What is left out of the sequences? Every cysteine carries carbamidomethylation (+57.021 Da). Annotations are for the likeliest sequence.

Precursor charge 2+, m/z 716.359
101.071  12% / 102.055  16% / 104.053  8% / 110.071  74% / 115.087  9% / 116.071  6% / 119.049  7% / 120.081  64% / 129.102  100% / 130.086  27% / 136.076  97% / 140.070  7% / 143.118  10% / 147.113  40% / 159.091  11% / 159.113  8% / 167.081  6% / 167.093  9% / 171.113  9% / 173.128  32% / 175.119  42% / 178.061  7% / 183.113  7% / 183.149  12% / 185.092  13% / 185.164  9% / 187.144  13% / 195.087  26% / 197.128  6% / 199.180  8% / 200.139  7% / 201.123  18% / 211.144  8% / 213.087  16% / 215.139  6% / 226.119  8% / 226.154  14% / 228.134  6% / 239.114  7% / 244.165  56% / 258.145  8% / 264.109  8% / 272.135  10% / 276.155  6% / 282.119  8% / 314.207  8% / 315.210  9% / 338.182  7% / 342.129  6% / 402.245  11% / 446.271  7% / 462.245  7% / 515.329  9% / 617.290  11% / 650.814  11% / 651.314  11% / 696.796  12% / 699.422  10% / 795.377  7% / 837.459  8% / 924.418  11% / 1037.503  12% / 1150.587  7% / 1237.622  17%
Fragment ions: {"immonium E": 102.06, "immonium H": 110.07, "immonium F": 120.08, "immonium W": 159.09, "a2": 167.09, "y1": 175.12, "b2": 195.09, "b3-H2O": 264.11, "b3": 282.12, "int. SLI": 314.21, "int. HSL": 338.18, "y3": 462.25, "y6": 795.38, "y7": 924.42, "y8": 1037.50, "y9": 1150.59, "y10": 1237.62}
Possible identities:
1) GHSLIEAFDTWR 0.90
Modifications: none | Elemental formula: C65H94N18O19 | Theoretical neutral mass: 1430.6943 Da | Share of listed intensity explained: 32% | Residues the ladder does not order: G1-H2, A7-D9, T10-W11

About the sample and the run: The enzyme used for digestion was trypsin. Instrument: Q Exactive HF-X.